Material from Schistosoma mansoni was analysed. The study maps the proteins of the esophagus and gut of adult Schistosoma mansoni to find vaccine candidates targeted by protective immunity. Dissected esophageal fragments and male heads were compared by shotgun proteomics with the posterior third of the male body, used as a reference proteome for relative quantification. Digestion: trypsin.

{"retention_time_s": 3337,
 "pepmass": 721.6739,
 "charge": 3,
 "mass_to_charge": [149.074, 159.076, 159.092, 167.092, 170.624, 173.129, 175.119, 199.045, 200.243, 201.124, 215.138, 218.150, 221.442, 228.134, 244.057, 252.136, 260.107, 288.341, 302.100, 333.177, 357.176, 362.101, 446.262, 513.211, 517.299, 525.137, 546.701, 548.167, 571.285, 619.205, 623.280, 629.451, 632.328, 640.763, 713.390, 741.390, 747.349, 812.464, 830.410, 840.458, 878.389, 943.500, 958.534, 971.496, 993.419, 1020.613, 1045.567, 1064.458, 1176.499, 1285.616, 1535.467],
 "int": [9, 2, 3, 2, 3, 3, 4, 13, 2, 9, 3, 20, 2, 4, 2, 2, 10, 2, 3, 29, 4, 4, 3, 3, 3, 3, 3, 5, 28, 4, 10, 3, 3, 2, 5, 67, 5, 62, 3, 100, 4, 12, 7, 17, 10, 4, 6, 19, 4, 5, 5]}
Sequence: RLEGDIGVMQADMDDAIN[Deamidated]AK (near certain, 99%)
Calculated mass: 2161.9984 Da; Mass error: +0.7 ppm; Matched intensity: 78%; Backbone bonds with an ion: 13 of 19; Precursor neutral mass: 2162.000 Da
Annotated peaks:
167.092 → y3(2+)
201.124 → y2-NH3
218.150 → y2
260.107 → internal MQ
302.100 → internal EGD
333.177 → y3
362.101 → internal DMD
446.262 → y4
517.299 → y5
571.285 → b5
632.328 → y6
713.390 → a7
741.390 → b7
747.349 → y7
812.464 → a8
840.458 → b8
878.389 → y8
943.500 → a9
971.496 → b9
993.419 → y9
1064.458 → y10
1285.616 → b12